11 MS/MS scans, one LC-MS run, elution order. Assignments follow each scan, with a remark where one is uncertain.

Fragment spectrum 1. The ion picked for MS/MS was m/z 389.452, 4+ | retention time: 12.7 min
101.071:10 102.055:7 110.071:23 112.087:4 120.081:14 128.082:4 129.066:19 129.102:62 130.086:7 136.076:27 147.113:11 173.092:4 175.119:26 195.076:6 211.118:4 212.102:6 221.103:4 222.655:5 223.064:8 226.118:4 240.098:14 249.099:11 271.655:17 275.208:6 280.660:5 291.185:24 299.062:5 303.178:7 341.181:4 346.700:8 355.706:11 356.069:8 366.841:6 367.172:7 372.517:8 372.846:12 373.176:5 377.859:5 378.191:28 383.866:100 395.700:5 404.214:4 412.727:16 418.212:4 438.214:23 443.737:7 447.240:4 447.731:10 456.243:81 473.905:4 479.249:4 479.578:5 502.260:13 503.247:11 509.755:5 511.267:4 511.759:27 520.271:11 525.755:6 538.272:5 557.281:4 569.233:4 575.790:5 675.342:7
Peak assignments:
y1: 147.113
y2: 275.208
y9(2+): 538.272
b3: 367.172
y1-H2O: 129.102
y1-NH3: 130.086
y7-NH3(2+): 443.737
b2-H2O: 212.102
Imm-Q: 101.071
Imm-E: 102.055
Imm-H: 110.071
Candidates, best first: {"TQHIGN(deam)QEENKKK": 0.40, "TQHIGNQEEN(deam)KKK": 0.25, "TQHIGNQ(deam)EENKKK": 0.15}
Same sequence; the site is what is uncertain.
Observed mass: 1553.779 Da

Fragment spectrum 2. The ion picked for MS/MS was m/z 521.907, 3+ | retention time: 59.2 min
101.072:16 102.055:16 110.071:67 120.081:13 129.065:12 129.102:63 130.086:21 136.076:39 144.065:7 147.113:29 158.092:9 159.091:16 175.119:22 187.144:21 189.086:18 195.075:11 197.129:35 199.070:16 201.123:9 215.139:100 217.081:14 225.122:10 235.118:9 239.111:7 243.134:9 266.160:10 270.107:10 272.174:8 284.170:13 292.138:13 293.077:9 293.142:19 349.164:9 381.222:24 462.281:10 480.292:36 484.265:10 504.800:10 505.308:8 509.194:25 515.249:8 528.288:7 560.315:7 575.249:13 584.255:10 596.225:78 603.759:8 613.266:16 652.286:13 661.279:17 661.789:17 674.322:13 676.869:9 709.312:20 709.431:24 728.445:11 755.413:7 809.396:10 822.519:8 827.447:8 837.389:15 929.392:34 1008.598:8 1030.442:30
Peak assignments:
y1: 175.119
y2: 349.164
y3: 509.194
y4: 596.225
y5: 709.312
y7: 929.392
y8: 1030.442
y9(2+): 584.255
b2: 243.134
y1-NH3: 158.092
y9-H2O(2+): 575.249
y10-H2O(2+): 603.759
y11-H2O(2+): 652.286
b2-H2O: 225.122
b7-H2O: 674.322
b8-H2O: 837.389
a1: 102.055
a2: 215.139
int. LS: 201.123
int. HT: 239.111
int. PGH: 292.138
Imm-H: 110.071
Imm-Y: 136.076
Candidates, best first: {"ELPGHTGYLSC(cam)C(pam)R": 0.90}
Observed mass: 1562.699 Da

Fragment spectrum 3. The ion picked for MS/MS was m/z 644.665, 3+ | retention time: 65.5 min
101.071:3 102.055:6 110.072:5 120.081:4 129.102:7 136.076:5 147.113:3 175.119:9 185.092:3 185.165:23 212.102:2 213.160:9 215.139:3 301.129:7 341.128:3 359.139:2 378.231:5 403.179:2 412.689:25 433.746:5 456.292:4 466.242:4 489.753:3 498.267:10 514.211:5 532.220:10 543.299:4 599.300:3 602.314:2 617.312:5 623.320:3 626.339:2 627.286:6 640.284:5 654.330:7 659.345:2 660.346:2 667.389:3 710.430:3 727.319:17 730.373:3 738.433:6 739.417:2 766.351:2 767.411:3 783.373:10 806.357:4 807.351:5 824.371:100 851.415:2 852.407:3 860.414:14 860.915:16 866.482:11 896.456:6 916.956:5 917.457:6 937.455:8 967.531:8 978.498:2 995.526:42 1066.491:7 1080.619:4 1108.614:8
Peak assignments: no assignments
Candidates, best first: unidentified
Observed mass: 1930.973 Da

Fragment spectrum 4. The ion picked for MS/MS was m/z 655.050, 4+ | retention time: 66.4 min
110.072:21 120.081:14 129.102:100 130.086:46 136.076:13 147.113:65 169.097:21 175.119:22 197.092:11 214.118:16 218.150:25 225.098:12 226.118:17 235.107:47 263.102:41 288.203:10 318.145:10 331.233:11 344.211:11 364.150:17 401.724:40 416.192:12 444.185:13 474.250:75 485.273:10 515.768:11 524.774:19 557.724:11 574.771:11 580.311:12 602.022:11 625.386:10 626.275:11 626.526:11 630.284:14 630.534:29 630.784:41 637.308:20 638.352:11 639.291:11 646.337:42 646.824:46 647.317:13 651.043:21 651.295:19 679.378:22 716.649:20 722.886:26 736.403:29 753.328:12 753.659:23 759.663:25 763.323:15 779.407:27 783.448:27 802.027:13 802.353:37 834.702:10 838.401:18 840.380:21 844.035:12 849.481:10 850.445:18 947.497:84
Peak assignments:
y1: 147.113
y2: 218.150
y3: 331.233
y6(2+): 344.211
y7(2+): 401.724
y10(2+): 574.771
y11(2+): 639.291
y15(2+): 838.401
y20(3+): 802.027
b2: 214.118
b4: 485.273
b9(2+): 557.724
y1-H2O: 129.102
y1-NH3: 130.086
y11-H2O(2+): 630.284
y11-NH3(2+): 630.784
b2-NH3: 197.092
Imm-H: 110.072
Candidates, best first: {"VNK(me)EC(cam)C(cam)HGDLLEC(cam)ADDRAELAK": 0.50, "VNKE(me)C(cam)C(cam)HGDLLEC(cam)ADDRAELAK": 0.40}
Same sequence; the site is what is uncertain.
Observed mass: 2616.171 Da

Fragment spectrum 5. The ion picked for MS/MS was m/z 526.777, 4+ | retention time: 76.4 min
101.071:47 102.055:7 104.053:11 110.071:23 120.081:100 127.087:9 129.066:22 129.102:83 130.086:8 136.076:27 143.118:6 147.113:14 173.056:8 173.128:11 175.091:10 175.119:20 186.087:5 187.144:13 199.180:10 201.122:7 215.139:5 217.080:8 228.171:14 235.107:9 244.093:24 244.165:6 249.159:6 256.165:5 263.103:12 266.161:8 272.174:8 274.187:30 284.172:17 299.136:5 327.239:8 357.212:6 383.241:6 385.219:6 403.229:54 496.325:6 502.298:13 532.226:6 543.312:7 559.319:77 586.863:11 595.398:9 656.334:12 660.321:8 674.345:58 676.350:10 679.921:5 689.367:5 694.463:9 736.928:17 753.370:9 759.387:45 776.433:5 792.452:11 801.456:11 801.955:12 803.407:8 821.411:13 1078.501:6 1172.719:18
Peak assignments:
y1: 147.113
y2: 284.172
y3: 383.241
y4: 496.325
y5: 595.398
y6: 694.463
y11: 1172.719
y11(2+): 586.863
y14(2+): 736.928
y15(2+): 801.456
b2: 129.066
b3: 186.087
y1-H2O: 129.102
y1-NH3: 130.086
y2-H2O: 266.161
y15-H2O(2+): 792.452
a2: 101.071
int. AGD: 244.093
Imm-E: 102.055
Imm-M: 104.053
Imm-H: 110.071
y15(2+)+i: 801.955
Candidates, best first: {"GAGDAMEN(deam)GKPGPVQVVLVHK": 0.90}
Observed mass: 2103.079 Da

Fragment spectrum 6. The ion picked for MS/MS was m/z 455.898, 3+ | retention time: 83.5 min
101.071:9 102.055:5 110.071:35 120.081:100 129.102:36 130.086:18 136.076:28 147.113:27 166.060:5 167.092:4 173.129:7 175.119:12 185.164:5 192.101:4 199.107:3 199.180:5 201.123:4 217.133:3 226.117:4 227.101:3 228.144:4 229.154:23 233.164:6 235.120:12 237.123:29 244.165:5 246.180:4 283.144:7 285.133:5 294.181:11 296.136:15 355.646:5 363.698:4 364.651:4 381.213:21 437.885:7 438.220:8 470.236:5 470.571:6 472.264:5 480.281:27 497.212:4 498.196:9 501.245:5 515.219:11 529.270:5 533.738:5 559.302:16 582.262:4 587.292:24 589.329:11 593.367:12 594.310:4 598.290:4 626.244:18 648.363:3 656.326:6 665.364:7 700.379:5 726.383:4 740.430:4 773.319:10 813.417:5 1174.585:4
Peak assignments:
y1: 147.113
y2: 294.181
y3: 381.213
y4: 480.281
y5: 593.367
y6: 740.430
b2: 296.136
b4: 498.196
b5: 626.244
b6: 773.319
y1-H2O: 129.102
y1-NH3: 130.086
Imm-Q: 101.071
Imm-H: 110.071
Imm-F: 120.081
Candidates, best first: {"TH(cam)SDQFLVSFK": 0.60, "(cam)-THSDQFLVSFK": 0.15}
Same sequence; the site is what is uncertain.
Observed mass: 1364.672 Da

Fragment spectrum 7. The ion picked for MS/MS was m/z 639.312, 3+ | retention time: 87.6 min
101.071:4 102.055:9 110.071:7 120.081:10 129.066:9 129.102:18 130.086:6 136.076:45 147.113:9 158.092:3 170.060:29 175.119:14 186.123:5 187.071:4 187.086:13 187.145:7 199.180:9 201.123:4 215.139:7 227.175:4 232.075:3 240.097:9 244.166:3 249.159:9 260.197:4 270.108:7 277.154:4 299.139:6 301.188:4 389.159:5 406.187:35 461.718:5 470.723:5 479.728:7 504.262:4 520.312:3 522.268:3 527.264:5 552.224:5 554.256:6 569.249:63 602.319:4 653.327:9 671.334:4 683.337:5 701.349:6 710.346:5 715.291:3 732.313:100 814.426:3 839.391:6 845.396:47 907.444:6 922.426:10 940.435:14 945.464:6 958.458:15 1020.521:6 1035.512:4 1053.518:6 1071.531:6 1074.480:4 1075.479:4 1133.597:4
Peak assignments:
y1: 175.119
y3: 406.187
y4: 569.249
y5: 732.313
y6: 845.396
b6: 671.334
b9(2+): 479.728
b10: 1071.531
y1-NH3: 158.092
y3-NH3: 389.159
y4-NH3: 552.224
y5-NH3: 715.291
b2-H2O: 240.097
b5-H2O: 554.256
b6-H2O: 653.327
b7-H2O: 710.346
b8-H2O: 839.391
b9-H2O: 940.435
b9-H2O(2+): 470.723
b10-H2O: 1053.518
b10-H2O(2+): 527.264
a1: 102.055
precursor(2+): 958.458
int. GK: 186.123
int. GE: 187.071
int. TL-CO: 187.145
int. LL-CO: 199.180
int. TL: 215.139
int. LL: 227.175
int. GC(pam): 232.075
int. LY-CO: 249.159
int. LY: 277.154
Imm-Q: 101.071
Imm-Y: 136.076
Candidates, best first: {"EQGKEVGETLLYYGC(pam)R": 0.40}
Observed mass: 1914.914 Da

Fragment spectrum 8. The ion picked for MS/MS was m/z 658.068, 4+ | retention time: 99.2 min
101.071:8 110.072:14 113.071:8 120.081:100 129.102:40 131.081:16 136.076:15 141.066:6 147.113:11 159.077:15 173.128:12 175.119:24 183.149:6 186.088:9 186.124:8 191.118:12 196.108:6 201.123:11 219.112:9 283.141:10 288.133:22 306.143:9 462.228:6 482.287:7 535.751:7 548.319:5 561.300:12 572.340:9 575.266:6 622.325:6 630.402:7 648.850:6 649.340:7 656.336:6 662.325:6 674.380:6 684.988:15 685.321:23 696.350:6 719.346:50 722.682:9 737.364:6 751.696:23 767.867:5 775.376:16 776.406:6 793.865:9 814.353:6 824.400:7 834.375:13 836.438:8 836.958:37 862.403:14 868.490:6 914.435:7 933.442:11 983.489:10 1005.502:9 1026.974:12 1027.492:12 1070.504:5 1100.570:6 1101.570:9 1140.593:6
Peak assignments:
y1: 175.119
y5: 719.346
y6: 834.375
y7: 933.442
y8: 1070.504
y8(2+): 535.751
y10(2+): 656.336
y12(2+): 793.865
y13(2+): 862.403
y13(3+): 575.266
y16(2+): 1026.974
y16(3+): 684.988
y17(3+): 722.682
y18(3+): 751.696
y19(3+): 775.376
y20(3+): 824.400
b2: 159.077
b3: 306.143
b2-H2O: 141.066
b3-H2O: 288.133
a2: 131.081
int. SL-CO: 173.128
int. FA-CO: 191.118
int. SL: 201.123
int. FA: 219.112
Imm-H: 110.072
Imm-F: 120.081
y16(3+)+i: 685.321
Candidates, best first: {"GTFASLSELHC(cam)DKLHVDPE(cam)NFR": 0.65, "GTFASLSELHC(cam)DKLHVD(cam)PENFR": 0.05}
Same sequence; the site is what is uncertain.
Observed mass: 2628.243 Da

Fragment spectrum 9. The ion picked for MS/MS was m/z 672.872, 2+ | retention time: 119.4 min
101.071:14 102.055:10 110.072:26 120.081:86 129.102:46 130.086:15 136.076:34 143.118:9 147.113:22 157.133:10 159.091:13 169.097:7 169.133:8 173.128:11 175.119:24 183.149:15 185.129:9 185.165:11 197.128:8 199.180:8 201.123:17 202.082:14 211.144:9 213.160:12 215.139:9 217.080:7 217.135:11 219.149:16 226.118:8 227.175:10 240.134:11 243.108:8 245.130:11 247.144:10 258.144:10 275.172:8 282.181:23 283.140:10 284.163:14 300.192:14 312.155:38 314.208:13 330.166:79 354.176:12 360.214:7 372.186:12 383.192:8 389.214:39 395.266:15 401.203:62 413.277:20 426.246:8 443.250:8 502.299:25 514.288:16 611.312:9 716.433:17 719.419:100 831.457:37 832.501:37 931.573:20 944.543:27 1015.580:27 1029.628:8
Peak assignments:
y1: 147.113
y2: 275.172
y3: 389.214
y4: 502.299
y6: 716.433
y7: 831.457
y8: 944.543
y9: 1015.580
b2: 217.080
b3: 330.166
b4: 401.203
b5: 514.288
y1-H2O: 129.102
y1-NH3: 130.086
y2-NH3: 258.144
y3-NH3: 372.186
b3-H2O: 312.155
b4-H2O: 383.192
a1: 102.055
int. IDTI: 443.250
Imm-Q: 101.071
Candidates, best first: {"(fo)-TSIAIDTIINQK": 0.85}
Observed mass: 1343.729 Da

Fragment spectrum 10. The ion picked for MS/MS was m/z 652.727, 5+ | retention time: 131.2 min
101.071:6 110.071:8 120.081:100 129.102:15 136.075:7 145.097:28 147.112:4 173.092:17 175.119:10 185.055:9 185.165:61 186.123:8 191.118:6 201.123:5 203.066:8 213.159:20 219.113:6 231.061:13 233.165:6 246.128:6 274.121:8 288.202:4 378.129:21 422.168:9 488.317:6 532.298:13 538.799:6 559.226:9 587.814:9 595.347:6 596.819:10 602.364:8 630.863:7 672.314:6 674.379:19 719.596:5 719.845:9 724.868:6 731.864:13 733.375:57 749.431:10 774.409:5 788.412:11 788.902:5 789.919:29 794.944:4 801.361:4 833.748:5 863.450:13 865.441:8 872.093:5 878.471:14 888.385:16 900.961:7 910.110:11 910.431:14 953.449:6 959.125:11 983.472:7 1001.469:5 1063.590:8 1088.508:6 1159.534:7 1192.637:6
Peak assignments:
y1: 147.112
y3: 422.168
y4: 559.226
y5: 672.314
y6: 801.361
y7: 888.385
y8: 1001.469
y9: 1088.508
y10: 1159.534
y22(3+): 833.748
y23(3+): 872.093
y24(3+): 910.110
y25(3+): 959.125
b2: 213.159
b24(3+): 863.450
y1-H2O: 129.102
y8-H2O: 983.472
a2: 185.165
Imm-H: 110.071
Imm-F: 120.081
Candidates, best first: {"VITAFNDGLNH(cam)LDSLKGTFASLSELHC(cam)DK": 0.30, "VITAFNDGLNHLDSLK(cam)GTFASLSELHC(cam)DK": 0.20, "VITAFND(cam)GLNHLDSLKGTFASLSELHC(cam)DK": 0.05, "VITAFNDGLNHLD(cam)SLKGTFASLSELHC(cam)DK": 0.05}
Same sequence; the site is what is uncertain.
Observed mass: 3258.599 Da

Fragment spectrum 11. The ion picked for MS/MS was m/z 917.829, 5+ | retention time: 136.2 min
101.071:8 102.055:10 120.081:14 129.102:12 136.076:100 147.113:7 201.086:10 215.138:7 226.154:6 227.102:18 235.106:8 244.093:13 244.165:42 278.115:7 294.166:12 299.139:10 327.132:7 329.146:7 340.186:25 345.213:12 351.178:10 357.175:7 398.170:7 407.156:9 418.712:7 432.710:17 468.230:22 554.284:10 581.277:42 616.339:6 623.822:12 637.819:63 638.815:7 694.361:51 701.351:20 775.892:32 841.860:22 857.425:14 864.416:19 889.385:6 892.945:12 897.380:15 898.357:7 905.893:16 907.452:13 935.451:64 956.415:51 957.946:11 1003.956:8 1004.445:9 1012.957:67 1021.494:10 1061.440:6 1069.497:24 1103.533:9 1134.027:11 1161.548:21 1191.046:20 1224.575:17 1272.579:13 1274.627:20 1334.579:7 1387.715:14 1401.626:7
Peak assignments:
y1: 147.113
y2: 244.165
y3: 345.213
y14(2+): 841.860
y15(2+): 905.893
y16(2+): 956.415
y17(2+): 1012.957
y18(2+): 1069.497
y19(2+): 1134.027
y20(2+): 1191.046
y21(2+): 1272.579
b2: 294.166
b4: 554.284
b5: 701.351
b5(2+): 351.178
b6: 864.416
b6(2+): 432.710
b7: 935.451
b7(2+): 468.230
b9: 1161.548
b9(2+): 581.277
b10: 1274.627
b10(2+): 637.819
b11: 1387.715
b11(2+): 694.361
b12(2+): 775.892
b13(2+): 857.425
b14(2+): 892.945
b16(2+): 1021.494
b19(2+): 1224.575
y1-H2O: 129.102
y2-H2O: 226.154
y15-NH3(2+): 897.380
y17-H2O(2+): 1003.956
y17-NH3(2+): 1004.445
a7: 907.452
int. AE: 201.086
int. LT: 215.138
int. PE: 227.102
int. YA: 235.106
int. NE: 244.093
int. YN: 278.115
int. YY-CO: 299.139
int. YY: 327.132
int. AEQ: 329.146
int. PEL: 340.186
int. NEI: 357.175
int. YYA: 398.170
int. YNE: 407.156
Imm-Q: 101.071
Imm-E: 102.055
Imm-F: 120.081
Imm-Y: 136.076
Candidates, best first: {"RHPYFYAPELLYYAEQYNEILTQC(cam)C(cam)AEADKESC(pam)LTPK": 0.65}
Observed mass: 4584.109 Da

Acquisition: The biological material was derived from Mus musculus. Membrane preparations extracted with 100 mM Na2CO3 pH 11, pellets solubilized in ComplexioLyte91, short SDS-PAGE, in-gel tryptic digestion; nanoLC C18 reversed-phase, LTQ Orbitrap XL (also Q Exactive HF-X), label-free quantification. Recorded for this sample: genotype: wild type; material: lung; extract: integral membrane fraction (carbonate-extracted); time: adult. Proteolytic enzyme: trypsin.